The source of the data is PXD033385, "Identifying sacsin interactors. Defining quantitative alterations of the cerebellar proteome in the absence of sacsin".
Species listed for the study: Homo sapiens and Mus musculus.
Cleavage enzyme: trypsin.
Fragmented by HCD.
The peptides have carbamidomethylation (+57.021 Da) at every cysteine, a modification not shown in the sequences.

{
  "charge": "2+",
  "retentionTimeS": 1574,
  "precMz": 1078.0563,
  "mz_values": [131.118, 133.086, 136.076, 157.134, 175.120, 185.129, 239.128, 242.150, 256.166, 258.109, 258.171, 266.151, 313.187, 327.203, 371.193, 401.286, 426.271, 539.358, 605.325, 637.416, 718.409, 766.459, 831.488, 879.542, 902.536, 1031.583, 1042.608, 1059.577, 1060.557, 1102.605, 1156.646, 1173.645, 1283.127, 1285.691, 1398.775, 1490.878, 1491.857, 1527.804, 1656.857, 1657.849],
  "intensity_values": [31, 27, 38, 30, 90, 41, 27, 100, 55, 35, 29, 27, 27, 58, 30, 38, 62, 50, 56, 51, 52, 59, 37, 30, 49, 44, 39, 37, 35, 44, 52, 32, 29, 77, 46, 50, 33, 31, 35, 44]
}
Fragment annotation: 175.120: y(1) | 401.286: y(3) | 637.416: y(5) | 766.459: y(6) | 879.542: y(7) | 1042.608: y(8) | 1156.646: y(9) | 1285.691: y(10) | 1398.775: y(11) | 1527.804: y(12) | 1656.857: y(13) | 242.150: b(2) | 371.193: b(3) | 258.109: int QE | 136.076: immonium Y | 1657.849: y(13) isotope
Putative peptide: LQEQEELENYIEHVLLR - 99%
Formula: C95H151N25O32
Monoisotopic mass: 2154.0957 Da
Precursor mass error: +1.1 ppm
Cleavages seen: 13 of 16
Source protein: Neurosecretory protein VGF (VGF, O15240)
Location: 597-613
Neutral mass: 2154.098 Da
Residues whose order the peaks leave open: L1-Q2, H13-V14